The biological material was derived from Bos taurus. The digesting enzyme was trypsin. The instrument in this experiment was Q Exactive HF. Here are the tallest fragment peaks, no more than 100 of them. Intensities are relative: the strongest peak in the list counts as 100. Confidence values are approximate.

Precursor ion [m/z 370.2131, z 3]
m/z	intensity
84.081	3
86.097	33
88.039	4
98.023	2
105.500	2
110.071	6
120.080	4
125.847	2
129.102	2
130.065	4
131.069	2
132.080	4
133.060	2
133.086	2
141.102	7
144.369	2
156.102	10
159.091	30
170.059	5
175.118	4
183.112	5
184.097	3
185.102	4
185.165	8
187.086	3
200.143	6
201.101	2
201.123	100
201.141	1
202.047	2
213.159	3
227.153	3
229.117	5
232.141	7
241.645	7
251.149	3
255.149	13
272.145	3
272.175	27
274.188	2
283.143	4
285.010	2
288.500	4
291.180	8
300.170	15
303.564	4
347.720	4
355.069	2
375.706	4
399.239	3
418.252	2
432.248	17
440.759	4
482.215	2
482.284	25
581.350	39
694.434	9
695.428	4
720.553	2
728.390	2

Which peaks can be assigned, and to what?
y_1 175.118; y_2 232.141; y_3²⁺ 185.102; y_4 482.284; y_4²⁺ 241.645; y_5 581.350; y_5²⁺ 291.180; y_6 694.434; y_6²⁺ 347.720; y_7²⁺ 440.759; b_2 229.117; y_7-NH3²⁺ 432.248; a_1 88.039; a_2 201.123; int(LV-CO) 185.165; int(LV) 213.159; int(IH) 251.149; int(IW-CO) 272.175; int(IW) 300.170; int(WLV) 399.239; imm(L/I) 86.097; imm(H) 110.071; imm(W) 159.091

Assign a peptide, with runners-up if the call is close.
DIWLVIHGR, 99%

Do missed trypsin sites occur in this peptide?
No missed sites.